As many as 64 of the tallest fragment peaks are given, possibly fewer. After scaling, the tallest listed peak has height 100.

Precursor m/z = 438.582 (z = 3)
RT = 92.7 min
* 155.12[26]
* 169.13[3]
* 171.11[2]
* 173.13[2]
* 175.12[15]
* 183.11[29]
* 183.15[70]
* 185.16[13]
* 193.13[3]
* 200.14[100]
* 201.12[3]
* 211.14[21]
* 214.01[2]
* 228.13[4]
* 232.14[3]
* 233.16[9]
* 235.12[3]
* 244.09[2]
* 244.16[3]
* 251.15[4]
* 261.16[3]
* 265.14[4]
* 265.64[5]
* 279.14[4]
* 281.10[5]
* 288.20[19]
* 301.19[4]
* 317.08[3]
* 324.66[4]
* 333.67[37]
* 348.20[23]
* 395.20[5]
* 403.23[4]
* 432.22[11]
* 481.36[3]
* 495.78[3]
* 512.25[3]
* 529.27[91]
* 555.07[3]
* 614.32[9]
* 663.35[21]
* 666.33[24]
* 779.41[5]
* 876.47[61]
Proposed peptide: NLPIPLHPGAER
Certainty: very high
Theoretical neutral mass: 1312.7252 Da | Explained intensity: 71% | Bond coverage: 7 of 11 | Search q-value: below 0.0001 | Protein: C4-dicarboxylate ABC transporter (PA5545, Q9HT29) | Protein positions: 298-309 | Taxon: Pseudomonas aeruginosa | Order not fixed by the main ion series: N1-L2, P3-I4, G9-E11
Peak assignments: 200.14 (a2), 529.27 (y5), 183.15 (int. LP-CO), 876.47 (y8), 333.67 (y6(2+)), 666.33 (y6), 348.20 (int. PLH), 211.14 (int. LP), 175.12 (y1), 432.22 (y4), 779.41 (y7), 251.15 (int. LH), 228.13 (b2), 265.14 (y5(2+)), 324.66 (y6-H2O(2+)), 512.25 (y5-NH3), 235.12 (int. HP)

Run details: Sampled organism(s): Pseudomonas aeruginosa PAO1. Experimental condition: material: cells; medium: M9 minimal medium; time: 16 h (mid-log phase). Digest: trypsin. The experiment used Q Exactive as its mass spectrometer.